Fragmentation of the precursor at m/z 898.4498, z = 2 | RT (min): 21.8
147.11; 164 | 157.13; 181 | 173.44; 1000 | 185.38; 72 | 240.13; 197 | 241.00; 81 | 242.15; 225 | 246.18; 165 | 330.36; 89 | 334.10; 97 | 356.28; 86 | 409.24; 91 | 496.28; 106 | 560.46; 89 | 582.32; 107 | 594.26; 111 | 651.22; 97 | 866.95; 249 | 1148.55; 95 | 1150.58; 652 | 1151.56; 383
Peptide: ALGM(+15.99)EKPSNENISYVK - 90%
Mods: oxidation on M4
Mass error: +1.6 ppm
Share of listed intensity explained: 44%
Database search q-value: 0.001
Source protein: ABC-type transport system, sugar-family extracellular solute-binding protein (CD630_08730, Q18A65)
Location: 321-336
Observed mass: 1794.885 Da
Order not fixed by the main ion series: A1-G3, M4-K6, P7-N11
Marked peaks:
147.11: y1 +K
246.18: y2 +V
409.24: y3 +Y
496.28: y4 +S
1150.58: y10
242.15: b3 +ALG
594.26: b11(2+)
582.32: b6-64
157.13: a2
334.10: internal GM(+15.99)E

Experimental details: Species of origin: Clostridioides difficile 630. RNA-binding proteins of Clostridium difficile strain 630 were captured from cell lysate with biotinylated bait RNAs on streptavidin beads and identified by mass spectrometry. Experimental condition: strain: 630; material: cell lysate; extract: RNA-bait pull-down eluate (streptavidin beads). Proteins were subjected to digestion with trypsin. Measured on Orbitrap Fusion (HCD).